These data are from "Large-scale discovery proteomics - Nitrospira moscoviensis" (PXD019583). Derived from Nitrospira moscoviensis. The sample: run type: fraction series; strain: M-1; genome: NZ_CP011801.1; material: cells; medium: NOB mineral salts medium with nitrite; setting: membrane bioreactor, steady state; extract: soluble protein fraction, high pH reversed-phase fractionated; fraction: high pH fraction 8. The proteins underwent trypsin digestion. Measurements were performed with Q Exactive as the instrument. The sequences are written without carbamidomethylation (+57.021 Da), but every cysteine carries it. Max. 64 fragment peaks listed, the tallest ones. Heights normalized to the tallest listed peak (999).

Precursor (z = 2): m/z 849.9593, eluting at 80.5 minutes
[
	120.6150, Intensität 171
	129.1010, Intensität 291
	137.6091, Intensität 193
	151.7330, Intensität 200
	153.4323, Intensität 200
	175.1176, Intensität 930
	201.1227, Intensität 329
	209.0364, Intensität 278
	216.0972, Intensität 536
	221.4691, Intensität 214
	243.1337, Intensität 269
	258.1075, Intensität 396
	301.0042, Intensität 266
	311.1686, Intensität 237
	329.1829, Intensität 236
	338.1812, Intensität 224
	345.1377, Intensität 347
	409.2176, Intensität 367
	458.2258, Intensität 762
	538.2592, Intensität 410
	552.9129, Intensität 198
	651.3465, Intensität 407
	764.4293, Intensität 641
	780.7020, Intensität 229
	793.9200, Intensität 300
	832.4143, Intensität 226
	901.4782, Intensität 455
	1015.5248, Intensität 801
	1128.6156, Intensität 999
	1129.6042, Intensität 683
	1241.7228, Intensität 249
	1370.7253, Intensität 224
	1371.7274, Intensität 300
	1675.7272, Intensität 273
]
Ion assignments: 175.1176 is y1 +R; 338.1812 is y2 +Y; 409.2176 is y3 +A; 538.2592 is y4 +E; 651.3465 is y5 +I; 764.4293 is y6 +L; 901.4782 is y7 +H; 1015.5248 is y8 +N; 1128.6156 is y9 +L; 1241.7228 is y10 +I; 1370.7253 is y11 +E; 201.1227 is b2 +IS; 329.1829 is b3 +Q; 458.2258 is b4 +E; 311.1686 is b3-H2O; 216.0972 is internal SQ; 243.1337 is internal EI; 258.1075 is internal QE; 345.1377 is internal SQE; 1371.7274 is y11+i
Peptide: ISQEILNHLIEAYR
Estimated confidence: secure
Other candidates: -
Calculated monoisotopic mass: 1697.9101 Da
Intensity explained: 71%
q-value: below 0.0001
Protein match: Isoleucine--tRNA ligase (ileS, A0A0K2G8W7)
Position in protein: 654-667